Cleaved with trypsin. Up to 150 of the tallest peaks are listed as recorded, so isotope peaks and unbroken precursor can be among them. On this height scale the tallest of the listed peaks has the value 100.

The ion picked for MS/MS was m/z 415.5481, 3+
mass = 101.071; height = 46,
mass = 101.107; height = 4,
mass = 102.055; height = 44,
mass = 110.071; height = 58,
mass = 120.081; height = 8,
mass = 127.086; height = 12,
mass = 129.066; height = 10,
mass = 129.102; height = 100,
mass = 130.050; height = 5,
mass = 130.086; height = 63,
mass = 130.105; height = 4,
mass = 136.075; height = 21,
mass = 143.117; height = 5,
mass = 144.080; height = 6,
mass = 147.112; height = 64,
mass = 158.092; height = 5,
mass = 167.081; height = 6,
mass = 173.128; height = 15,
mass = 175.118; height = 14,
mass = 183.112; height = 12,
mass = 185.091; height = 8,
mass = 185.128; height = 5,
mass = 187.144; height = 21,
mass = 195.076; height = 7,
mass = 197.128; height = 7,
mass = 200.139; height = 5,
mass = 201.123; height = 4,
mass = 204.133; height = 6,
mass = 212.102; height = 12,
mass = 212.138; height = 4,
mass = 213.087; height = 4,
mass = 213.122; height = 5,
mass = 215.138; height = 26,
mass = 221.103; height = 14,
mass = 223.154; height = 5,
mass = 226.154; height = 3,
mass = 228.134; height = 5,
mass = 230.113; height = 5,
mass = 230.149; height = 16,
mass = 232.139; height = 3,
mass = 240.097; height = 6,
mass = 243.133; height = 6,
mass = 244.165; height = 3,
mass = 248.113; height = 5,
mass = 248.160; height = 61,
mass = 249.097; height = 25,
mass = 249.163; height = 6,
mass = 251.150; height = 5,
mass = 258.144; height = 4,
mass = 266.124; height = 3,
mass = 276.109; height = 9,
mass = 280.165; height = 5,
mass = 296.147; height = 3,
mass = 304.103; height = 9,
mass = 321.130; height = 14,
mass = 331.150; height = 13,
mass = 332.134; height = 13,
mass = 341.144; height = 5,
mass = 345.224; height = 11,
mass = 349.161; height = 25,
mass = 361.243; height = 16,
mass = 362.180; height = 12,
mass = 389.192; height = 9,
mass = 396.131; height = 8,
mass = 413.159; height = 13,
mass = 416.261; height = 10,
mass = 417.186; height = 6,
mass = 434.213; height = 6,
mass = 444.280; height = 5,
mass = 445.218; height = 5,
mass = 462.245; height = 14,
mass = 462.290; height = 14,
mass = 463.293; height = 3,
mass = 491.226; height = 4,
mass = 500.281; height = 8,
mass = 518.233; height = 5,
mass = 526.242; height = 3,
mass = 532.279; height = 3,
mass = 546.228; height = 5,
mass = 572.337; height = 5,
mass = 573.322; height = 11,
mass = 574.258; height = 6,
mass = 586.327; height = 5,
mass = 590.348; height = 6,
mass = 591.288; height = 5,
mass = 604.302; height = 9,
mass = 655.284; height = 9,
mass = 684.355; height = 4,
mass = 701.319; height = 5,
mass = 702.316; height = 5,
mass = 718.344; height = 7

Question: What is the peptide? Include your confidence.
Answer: M(ox)QHLEQTLTK 98%

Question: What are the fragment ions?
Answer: 147.112 -> y1 +K, 248.160 -> y2 +T, 361.243 -> y3 +L, 462.290 -> y4 +T, 590.348 -> y5 +Q, 413.159 -> b3 +M(ox)QH, 526.242 -> b4 +L, 655.284 -> b5 +E, 129.102 -> y1-H2O, 130.086 -> y1-NH3, 230.149 -> y2-H2O, 444.280 -> y4-H2O, 572.337 -> y5-H2O, 573.322 -> y5-NH3, 212.102 -> b2-CH4SO, 349.161 -> b3-CH4SO, 396.131 -> b3-NH3, 462.245 -> b4-CH4SO, 591.288 -> b5-CH4SO, 101.071 -> Imm-Q, 101.107 -> Imm-K, 102.055 -> Imm-E, 110.071 -> Imm-H, 130.105 -> y1-H2O 13C, 249.163 -> y2 13C, 463.293 -> y4 13C

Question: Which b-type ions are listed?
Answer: b3, b4 and b5.

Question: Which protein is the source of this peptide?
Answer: Alpha-1-antiproteinase (Serpina1, P17475), residues 278 to 287; the same sequence is also encoded elsewhere (other genes: 1).